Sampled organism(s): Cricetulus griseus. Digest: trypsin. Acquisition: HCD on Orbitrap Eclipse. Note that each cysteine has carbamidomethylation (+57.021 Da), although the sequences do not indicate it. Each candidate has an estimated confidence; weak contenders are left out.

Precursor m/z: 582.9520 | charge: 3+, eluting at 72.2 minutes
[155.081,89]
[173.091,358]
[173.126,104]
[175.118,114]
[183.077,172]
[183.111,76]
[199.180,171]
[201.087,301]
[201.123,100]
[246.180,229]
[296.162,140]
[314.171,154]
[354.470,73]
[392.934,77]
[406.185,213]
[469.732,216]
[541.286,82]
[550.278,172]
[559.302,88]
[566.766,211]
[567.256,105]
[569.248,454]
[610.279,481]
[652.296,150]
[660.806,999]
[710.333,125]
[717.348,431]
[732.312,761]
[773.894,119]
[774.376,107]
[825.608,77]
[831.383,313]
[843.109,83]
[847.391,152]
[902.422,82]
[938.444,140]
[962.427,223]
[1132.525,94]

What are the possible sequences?
EALLTSAVDHGYDEVK
Certainty: confident, 99%

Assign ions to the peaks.
173.09 = a2+, 183.08 = b2-H2O+, 201.09 = b2+, 246.18 = y2+, 296.16 = b3-H2O+, 314.17 = b3+, 566.77 = y10++, 610.28 = y11++, 652.30 = y12-NH3++, 660.81 = y12++, 710.33 = y6+, 717.35 = y13++, 773.89 = y14++, 847.39 = y7+, 962.43 = y8+, 1132.53 = y10+

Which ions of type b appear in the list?
b2 and b3.